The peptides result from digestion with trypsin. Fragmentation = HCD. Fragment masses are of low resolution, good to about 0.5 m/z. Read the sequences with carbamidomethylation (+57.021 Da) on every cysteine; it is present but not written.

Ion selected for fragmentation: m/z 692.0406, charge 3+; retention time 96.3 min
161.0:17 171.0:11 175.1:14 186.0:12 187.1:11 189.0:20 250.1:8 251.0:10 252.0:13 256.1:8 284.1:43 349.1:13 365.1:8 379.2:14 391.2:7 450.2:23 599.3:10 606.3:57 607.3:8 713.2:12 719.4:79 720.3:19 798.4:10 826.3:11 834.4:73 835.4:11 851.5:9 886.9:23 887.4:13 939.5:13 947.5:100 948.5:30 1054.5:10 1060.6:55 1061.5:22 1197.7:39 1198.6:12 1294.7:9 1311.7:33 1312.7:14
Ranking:
  STIANYLNHLIDIGVAGFR, probability 0.99
Formula: C94H148N26O27 | Error: -0.4 ppm | Bonds covered: 14 of 18 | Observed mass: 2073.100 Da
Fragment assignments: 161.0 is a2+; 171.0 is b2-H2O+; 175.1 is y1+; 189.0 is b2+; 284.1 is b3-H2O+; 379.2 is y3+; 450.2 is y4+; 599.3 is y11++; 606.3 is y6+; 607.3 is y6+ isotope; 713.2 is y13++; 719.4 is y7+; 720.3 is y7+ isotope; 834.4 is y8+; 835.4 is y8+ isotope; 851.5 is y15++; 886.9 is y16++; 947.5 is y9+; 948.5 is y9+ isotope; 1060.6 is y10+; 1061.5 is y10+ isotope; 1197.7 is y11+; 1198.6 is y11+ isotope; 1294.7 is y12-NH3+; 1311.7 is y12+; 1312.7 is y12+ isotope